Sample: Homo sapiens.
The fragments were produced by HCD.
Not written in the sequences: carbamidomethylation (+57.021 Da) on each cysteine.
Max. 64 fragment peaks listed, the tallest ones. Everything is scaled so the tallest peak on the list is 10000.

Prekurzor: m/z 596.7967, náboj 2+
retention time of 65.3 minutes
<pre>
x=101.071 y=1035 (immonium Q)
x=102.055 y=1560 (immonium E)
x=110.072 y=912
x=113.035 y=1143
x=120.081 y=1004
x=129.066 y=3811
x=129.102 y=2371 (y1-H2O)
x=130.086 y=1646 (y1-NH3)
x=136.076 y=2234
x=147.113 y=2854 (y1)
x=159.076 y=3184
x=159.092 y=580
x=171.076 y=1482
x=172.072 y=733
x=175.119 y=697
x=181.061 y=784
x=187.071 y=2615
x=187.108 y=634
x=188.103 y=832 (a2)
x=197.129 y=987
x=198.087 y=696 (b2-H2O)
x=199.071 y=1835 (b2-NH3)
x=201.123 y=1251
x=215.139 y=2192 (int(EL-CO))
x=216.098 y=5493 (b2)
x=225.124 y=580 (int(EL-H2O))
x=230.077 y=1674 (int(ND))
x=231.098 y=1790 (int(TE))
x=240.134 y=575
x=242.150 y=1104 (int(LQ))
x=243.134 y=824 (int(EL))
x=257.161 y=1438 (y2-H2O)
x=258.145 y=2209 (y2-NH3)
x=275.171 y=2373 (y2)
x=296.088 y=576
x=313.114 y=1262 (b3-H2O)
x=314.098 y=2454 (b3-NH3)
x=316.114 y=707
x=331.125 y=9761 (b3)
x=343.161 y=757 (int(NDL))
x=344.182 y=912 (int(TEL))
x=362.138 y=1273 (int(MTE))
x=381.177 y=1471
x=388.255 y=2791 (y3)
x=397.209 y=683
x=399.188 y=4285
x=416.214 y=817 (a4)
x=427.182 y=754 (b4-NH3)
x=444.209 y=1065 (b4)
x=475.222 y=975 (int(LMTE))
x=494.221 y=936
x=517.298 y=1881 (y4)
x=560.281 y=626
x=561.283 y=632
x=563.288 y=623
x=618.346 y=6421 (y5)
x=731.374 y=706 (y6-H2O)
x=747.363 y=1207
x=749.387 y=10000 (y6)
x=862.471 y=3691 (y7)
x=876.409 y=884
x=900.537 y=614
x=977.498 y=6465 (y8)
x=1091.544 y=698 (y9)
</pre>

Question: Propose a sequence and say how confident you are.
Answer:
1) TNDLMTELQK (secure)

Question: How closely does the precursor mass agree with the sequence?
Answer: Expected m/z 596.7975; deviation -1.4 ppm.

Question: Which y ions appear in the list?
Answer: y1, y2, y3, y4, y5, y6, y7, y8 and y9.

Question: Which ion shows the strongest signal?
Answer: The ion observed at m/z 749.387 is y6. It represents the last 6 residues (MTELQK), charge 1+.

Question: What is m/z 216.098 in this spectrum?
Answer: The ion observed at m/z 216.098 is b2. It represents the first 2 residues (TN), charge 1+.